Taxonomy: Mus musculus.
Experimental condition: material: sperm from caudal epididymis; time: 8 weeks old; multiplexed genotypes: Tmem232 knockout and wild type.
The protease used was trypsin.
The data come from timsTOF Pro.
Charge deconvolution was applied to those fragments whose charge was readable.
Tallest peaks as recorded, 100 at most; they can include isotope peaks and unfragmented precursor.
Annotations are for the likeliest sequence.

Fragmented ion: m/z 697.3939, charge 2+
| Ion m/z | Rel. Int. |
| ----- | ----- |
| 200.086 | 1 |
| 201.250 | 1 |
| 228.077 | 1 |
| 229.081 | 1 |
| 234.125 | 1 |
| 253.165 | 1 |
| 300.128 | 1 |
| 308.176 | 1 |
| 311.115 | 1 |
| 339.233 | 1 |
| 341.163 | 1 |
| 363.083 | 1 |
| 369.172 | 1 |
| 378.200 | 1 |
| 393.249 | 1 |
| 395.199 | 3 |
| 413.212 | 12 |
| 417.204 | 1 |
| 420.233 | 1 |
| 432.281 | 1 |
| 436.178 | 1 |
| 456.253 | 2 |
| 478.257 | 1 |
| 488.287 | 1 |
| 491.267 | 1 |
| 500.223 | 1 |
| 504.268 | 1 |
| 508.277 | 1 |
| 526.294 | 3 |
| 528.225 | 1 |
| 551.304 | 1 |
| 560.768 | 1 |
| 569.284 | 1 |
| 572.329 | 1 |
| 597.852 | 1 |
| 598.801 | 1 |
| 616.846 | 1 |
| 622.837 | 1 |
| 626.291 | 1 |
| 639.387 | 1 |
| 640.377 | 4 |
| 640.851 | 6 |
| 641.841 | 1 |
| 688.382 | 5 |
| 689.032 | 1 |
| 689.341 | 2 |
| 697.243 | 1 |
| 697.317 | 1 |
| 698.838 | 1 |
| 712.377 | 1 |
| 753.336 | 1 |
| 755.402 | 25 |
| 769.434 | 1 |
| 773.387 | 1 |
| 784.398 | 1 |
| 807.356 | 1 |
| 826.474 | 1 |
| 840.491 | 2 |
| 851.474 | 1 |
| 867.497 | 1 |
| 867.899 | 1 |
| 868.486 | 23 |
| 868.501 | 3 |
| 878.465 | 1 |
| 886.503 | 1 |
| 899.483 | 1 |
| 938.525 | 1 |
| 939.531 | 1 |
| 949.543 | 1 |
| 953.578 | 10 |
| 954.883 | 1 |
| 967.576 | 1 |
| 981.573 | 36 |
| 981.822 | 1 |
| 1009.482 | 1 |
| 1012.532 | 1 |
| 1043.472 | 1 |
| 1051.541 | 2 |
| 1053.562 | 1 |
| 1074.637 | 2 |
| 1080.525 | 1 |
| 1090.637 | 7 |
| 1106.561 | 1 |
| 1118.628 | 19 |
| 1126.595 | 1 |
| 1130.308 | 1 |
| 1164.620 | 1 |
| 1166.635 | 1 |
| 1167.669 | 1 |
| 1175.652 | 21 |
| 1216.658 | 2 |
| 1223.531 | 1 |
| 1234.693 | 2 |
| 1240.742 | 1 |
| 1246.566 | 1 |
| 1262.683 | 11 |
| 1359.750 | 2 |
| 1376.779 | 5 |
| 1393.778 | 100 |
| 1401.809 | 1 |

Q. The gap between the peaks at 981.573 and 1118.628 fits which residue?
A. Difference 137.055, in line with histidine (H) (residue mass 137.059).

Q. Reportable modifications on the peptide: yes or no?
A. The answer is no.

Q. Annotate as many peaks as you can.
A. y4 at 413.212, y5 +L at 526.294, y6 +L at 639.387, y8 +LD at 867.497, y9 +A at 938.525, y12^2 +RGE at 640.851, b4 at 456.253, b6 +AL at 640.377, b7 +D at 755.402, b7^2 at 378.200, b8 +L at 868.486, b9 +L at 981.573, b10 +H at 1118.628, b11 +G at 1175.652, b12 +S at 1262.683, y4-H2O at 395.199, b2-NH3 at 253.165, b10-NH3^2 at 551.304, b12-H2O^2 at 622.837, a8 at 840.491, a9 at 953.578, a10 at 1090.637, a12 at 1234.693, precursor-H2O^2 at 688.382, precursor at 1393.778

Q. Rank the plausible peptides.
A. LRGEALDLLHGSL
Confidence in the match: near certain, 99%